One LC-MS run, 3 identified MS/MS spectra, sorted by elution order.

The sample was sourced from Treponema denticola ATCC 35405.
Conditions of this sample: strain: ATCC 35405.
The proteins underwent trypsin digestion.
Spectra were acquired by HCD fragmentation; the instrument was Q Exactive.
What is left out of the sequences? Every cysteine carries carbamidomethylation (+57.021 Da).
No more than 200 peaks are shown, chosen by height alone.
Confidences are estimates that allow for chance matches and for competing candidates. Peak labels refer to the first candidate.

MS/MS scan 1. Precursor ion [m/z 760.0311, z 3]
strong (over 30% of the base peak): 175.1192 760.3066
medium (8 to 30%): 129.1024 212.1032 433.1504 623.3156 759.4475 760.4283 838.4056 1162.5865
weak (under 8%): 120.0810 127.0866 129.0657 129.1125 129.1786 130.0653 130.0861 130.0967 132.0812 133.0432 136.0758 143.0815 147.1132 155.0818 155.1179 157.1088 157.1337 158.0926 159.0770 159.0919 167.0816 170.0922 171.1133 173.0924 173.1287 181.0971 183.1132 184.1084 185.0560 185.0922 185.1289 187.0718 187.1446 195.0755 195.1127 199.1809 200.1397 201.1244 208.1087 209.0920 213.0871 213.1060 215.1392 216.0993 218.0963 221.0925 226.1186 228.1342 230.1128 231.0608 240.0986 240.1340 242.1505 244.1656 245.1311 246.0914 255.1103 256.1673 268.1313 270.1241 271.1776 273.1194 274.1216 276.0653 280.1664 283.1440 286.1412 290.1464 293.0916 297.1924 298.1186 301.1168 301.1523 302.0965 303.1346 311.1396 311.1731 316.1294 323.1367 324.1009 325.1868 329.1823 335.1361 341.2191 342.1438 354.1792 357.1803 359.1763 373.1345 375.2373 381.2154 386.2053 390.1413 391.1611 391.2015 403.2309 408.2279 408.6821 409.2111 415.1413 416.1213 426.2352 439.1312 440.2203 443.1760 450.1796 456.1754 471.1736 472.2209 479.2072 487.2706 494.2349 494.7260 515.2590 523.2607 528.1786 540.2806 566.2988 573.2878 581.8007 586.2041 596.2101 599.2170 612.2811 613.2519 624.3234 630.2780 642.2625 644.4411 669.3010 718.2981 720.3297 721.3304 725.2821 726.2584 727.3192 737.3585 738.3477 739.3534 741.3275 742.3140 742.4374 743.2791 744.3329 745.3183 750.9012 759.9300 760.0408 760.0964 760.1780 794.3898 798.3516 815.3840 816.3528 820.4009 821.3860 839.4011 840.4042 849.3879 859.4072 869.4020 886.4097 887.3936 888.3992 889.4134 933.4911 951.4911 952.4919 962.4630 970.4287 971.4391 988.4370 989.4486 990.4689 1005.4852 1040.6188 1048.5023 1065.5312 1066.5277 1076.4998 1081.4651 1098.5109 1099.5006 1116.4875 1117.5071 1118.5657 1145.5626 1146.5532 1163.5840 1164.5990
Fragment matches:
175.1192 → y1 +R
290.1464 → y2 +D
403.2309 → y3 +I
566.2988 → y4 +Y
623.3156 → y5 +G
737.3585 → y6 +N
838.4056 → y7 +T
951.4911 → y8 +I
1065.5312 → y9 +N
1162.5865 → y10 +P
581.8007 → y10++
200.1397 → b2 +AK
329.1823 → b3 +E
515.2590 → b4 +W
745.3183 → b6 +N[+0.9840]D
816.3528 → b7 +A
408.6821 → b7++
887.3936 → b8 +A
988.4370 → b9 +T
494.7260 → b9++
1116.4875 → b10 +Q
157.1088 → y1-H2O
158.0926 → y1-NH3
273.1194 → y2-NH3
386.2053 → y3-NH3
720.3297 → y6-NH3
820.4009 → y7-H2O
821.3860 → y7-NH3
1048.5023 → y9-NH3
1145.5626 → y10-NH3
573.2878 → y10-NH3++
183.1132 → b2-NH3
311.1731 → b3-H2O
612.2811 → b5-H2O
970.4287 → b9-H2O
487.2706 → a4
143.0815 → internal-AA
155.0818 → internal-AT-H2O
159.0770 → internal-DA-CO
173.0924 → internal-AT
184.1084 → internal-PN-CO
187.0718 → internal-DA
187.1446 → internal-IT-CO
212.1032 → internal-PN
215.1392 → internal-IT
216.0993 → internal-TN
221.0925 → internal-GY
226.1186 → internal-QP
228.1342 → internal-NI
230.1128 → internal-TQ
231.0608 → internal-N[+0.9840]D
298.1186 → internal-EW-H2O
301.1523 → internal-ATQ
302.0965 → internal-N[+0.9840]DA
316.1294 → internal-EW
325.1868 → internal-PNI
335.1361 → internal-NGY
373.1345 → internal-N[+0.9840]DAA
426.2352 → internal-PNIT
540.2806 → internal-PNITN
129.1125 → immonium R
136.0758 → immonium Y
159.0919 → immonium W
213.1060 → internal-PN 13C
274.1216 → y2-NH3 13C
624.3234 → y5 13C
721.3304 → y6-NH3 13C
888.3992 → b8 13C
952.4919 → y8 13C
971.4391 → b9-H2O 13C
1066.5277 → y9 13C
1163.5840 → y10 13C
Ranking:
  AKEWN[+0.9840]DAATQPNITNGYIDR, probability 98%
Modifications: deamidation on N5 | Monoisotopic mass: 2277.0662 Da | Protein match: Oligopeptide/dipeptide ABC transporter, periplasmic peptide-binding protein, putative (TDE_0985, Q73P15) | Observed mass: 2277.071 Da | Residues the ladder does not order: A1-K2, N5-D6

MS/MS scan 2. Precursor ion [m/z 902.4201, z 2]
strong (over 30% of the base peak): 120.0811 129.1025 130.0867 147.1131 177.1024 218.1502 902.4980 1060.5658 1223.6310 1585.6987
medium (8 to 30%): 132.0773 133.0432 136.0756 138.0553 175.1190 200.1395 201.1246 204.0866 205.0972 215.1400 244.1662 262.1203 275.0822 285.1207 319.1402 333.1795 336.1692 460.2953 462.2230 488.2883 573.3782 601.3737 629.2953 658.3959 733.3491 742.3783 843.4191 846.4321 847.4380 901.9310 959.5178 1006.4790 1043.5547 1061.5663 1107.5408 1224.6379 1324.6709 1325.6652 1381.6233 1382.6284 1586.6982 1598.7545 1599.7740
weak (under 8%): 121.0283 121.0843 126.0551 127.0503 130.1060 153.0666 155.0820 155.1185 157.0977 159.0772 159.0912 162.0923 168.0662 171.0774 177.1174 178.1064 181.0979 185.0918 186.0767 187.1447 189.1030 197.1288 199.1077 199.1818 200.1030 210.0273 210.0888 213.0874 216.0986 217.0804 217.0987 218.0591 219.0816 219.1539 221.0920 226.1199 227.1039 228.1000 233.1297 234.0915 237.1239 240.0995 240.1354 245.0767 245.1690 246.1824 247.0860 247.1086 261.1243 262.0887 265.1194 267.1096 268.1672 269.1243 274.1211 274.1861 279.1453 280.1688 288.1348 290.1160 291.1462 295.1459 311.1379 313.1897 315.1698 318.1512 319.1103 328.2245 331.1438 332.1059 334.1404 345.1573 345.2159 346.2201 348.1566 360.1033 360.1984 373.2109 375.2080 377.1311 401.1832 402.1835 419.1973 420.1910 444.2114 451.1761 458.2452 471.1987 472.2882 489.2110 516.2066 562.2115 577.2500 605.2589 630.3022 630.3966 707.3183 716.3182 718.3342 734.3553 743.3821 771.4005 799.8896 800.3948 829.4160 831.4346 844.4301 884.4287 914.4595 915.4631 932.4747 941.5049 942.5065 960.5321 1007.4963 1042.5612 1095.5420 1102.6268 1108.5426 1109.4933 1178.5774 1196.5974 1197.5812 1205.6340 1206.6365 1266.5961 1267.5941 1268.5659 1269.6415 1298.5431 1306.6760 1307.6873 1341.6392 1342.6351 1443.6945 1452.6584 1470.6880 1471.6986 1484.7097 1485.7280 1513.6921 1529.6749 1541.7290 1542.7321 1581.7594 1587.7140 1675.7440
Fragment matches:
147.1131 → y1 +K
218.1502 → y2 +A
333.1795 → y3 +D
462.2230 → y4 +E
577.2500 → y5 +D
733.3491 → y6 +R
846.4321 → y7 +L
959.5178 → y8 +I
1060.5658 → y9 +T
1223.6310 → y10 +Y
1324.6709 → y11 +T
1484.7097 → y12 +C
1541.7290 → y13 +G
1598.7545 → y14 +G
799.8896 → y14++
205.0972 → b2 +GF
262.1203 → b3 +G
319.1402 → b4 +G
1341.6392 → b12
1470.6880 → b13 +E
1585.6987 → b14 +D
129.1025 → y1-H2O
130.0867 → y1-NH3
200.1395 → y2-H2O
201.1246 → y2-NH3
315.1698 → y3-H2O
444.2114 → y4-H2O
716.3182 → y6-NH3
829.4160 → y7-NH3
941.5049 → y8-H2O
1042.5612 → y9-H2O
1306.6760 → y11-H2O
562.2115 → b6-H2O
1452.6584 → b13-H2O
177.1024 → a2
291.1462 → a4
901.9310 → prec++
187.1447 → internal-TI-CO
197.1288 → internal-TI-H2O
215.1400 → internal-TI
217.0804 → internal-DE-CO
218.0591 → internal-GC
234.0915 → internal-CT-CO
237.1239 → internal-TY-CO
245.0767 → internal-DE
247.1086 → internal-TY-H2O
262.0887 → internal-CT
265.1194 → internal-TY
275.0822 → internal-GGC
319.1103 → internal-GCT
328.2245 → internal-TIL
360.1033 → internal-DED
516.2066 → internal-RDED
120.0811 → immonium F
133.0432 → immonium C(cam)
136.0756 → immonium Y
121.0843 → immonium F 13C
130.1060 → y1-H2O 13C
178.1064 → a2 13C
219.1539 → y2 13C
734.3553 → y6 13C
800.3948 → y14++ 13C
847.4380 → y7 13C
942.5065 → y8-H2O 13C
1061.5663 → y9 13C
1224.6379 → y10 13C
1307.6873 → y11-H2O 13C
1325.6652 → y11 13C
1342.6351 → b12 13C
1471.6986 → b13 13C
1542.7321 → y13 13C
1586.6982 → b14 13C
1587.7140 → b14 13C2
Ranking:
  GFGGCTYTILRDEDAK selected as M+1, probability 90%
Modifications: only the fixed ones | Monoisotopic mass: 1801.8305 Da | Protein match: Galactokinase, putative (TDE_2298, Q73KC0) | Observed mass: 1802.826 Da (M+1 peak) | Residues the ladder does not order: G1-F2

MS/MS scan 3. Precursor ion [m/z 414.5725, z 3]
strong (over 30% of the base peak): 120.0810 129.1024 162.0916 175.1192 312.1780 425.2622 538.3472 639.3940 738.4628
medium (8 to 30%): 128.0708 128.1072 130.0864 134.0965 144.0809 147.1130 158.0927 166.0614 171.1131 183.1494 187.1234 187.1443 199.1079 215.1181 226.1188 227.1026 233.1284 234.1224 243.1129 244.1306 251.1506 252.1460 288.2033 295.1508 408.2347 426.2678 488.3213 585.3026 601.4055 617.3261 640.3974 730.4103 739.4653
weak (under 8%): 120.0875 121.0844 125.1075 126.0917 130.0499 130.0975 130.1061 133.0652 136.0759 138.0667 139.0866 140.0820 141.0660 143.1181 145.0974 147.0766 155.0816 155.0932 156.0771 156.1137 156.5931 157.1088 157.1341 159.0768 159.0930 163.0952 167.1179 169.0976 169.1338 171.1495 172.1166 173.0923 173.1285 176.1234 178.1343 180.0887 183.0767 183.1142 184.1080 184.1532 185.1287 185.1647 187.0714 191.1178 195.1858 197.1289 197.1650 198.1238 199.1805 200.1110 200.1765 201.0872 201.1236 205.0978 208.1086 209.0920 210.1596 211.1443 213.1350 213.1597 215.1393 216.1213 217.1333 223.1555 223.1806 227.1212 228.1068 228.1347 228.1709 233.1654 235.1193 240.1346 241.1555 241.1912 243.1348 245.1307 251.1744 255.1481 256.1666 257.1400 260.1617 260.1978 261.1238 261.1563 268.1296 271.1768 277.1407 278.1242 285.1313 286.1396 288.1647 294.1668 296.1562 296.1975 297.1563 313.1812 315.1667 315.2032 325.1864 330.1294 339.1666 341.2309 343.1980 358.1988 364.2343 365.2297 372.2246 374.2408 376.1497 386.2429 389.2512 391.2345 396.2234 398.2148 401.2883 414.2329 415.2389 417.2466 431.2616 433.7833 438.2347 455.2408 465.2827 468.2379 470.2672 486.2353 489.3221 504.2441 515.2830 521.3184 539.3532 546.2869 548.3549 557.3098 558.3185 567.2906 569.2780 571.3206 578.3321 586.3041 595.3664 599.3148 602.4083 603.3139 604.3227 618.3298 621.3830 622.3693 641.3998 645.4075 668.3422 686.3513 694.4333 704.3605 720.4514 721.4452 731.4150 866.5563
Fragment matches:
175.1192 → y1 +R
312.1780 → y2 +H
156.5931 → y2++
425.2622 → y3 +I
213.1350 → y3++
538.3472 → y4 +I
639.3940 → y5 +T
738.4628 → y6 +V
866.5563 → y7 +K
433.7833 → y7++
261.1238 → b2 +[+42.0106]-FA
376.1497 → b3 +D
504.2441 → b4 +K
603.3139 → b5 +V
704.3605 → b6 +T
157.1088 → y1-H2O
158.0927 → y1-NH3
294.1668 → y2-H2O
295.1508 → y2-NH3
408.2347 → y3-NH3
521.3184 → y4-NH3
621.3830 → y5-H2O
622.3693 → y5-NH3
720.4514 → y6-H2O
243.1129 → b2-H2O
486.2353 → b4-H2O
585.3026 → b5-H2O
686.3513 → b6-H2O
162.0916 → a1
233.1284 → a2
159.0768 → internal-AD-CO
173.1285 → internal-VT-CO
183.1142 → internal-VT-H2O
187.0714 → internal-AD
187.1443 → internal-TI-CO
197.1289 → internal-TI-H2O
200.1765 → internal-KV-CO
201.1236 → internal-VT
215.1393 → internal-TI
223.1555 → internal-IH-CO
228.1709 → internal-KV
244.1306 → internal-DK
251.1506 → internal-IH
315.1667 → internal-ADK
343.1980 → internal-DKV
364.2343 → internal-IIH
414.2329 → internal-ADKV
465.2827 → internal-TIIH
120.0810 → immonium F
121.0844 → immonium F 13C
163.0952 → a1 13C
176.1234 → y1 13C
296.1562 → y2-NH3 13C
313.1812 → y2 13C
415.2389 → internal-ADKV 13C
426.2678 → y3 13C
539.3532 → y4 13C
586.3041 → b5-H2O 13C
604.3227 → b5 13C
640.3974 → y5 13C
641.3998 → y5 13C2
739.4653 → y6 13C
Ranking:
  [+42.0106]-FADKVTIIHR, probability 90%
Modifications: acetylation on the N-terminus | Monoisotopic mass: 1240.6928 Da | Protein match: Thioredoxin reductase (trxB, Q73PQ4) | Observed mass: 1240.696 Da | Residues the ladder does not order: F1-A2